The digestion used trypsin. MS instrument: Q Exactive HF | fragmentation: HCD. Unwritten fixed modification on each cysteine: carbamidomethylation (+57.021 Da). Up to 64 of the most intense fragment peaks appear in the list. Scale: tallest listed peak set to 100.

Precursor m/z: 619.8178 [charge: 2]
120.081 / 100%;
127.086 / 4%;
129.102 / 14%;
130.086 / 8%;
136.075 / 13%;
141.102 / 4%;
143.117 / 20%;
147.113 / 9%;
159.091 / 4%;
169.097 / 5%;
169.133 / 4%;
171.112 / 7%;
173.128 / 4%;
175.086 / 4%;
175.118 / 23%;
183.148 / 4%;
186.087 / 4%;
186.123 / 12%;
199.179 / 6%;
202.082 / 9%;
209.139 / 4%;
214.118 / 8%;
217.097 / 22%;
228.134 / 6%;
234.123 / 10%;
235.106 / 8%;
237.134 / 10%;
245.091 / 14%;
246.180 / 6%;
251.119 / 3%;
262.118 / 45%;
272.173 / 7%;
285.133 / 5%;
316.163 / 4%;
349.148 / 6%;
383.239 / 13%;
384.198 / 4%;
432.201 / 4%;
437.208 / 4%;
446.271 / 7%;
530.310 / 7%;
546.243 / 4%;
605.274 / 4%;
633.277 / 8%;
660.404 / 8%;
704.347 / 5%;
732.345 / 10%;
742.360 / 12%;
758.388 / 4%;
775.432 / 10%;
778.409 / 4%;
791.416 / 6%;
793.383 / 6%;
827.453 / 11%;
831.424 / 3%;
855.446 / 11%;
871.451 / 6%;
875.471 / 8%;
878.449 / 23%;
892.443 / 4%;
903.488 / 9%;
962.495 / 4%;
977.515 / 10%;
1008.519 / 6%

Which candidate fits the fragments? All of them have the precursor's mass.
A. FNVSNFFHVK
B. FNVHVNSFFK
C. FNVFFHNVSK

Option A, FNVSNFFHVK. Matched b and y ion counts: 8 for A, 4 for B and 4 for C.

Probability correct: 99%
Fragment assignments:
  120.081 imm(F)
  129.102 y1-H2O
  130.086 y1-NH3
  147.113 y1
  234.123 a2
  245.091 b2-NH3
  246.180 y2
  262.118 b2
  349.148 SNF internal
  383.239 y3
  432.201 FFH internal
  530.310 y4
  546.243 NFFH internal
  791.416 y6
  878.449 y7
  977.515 y8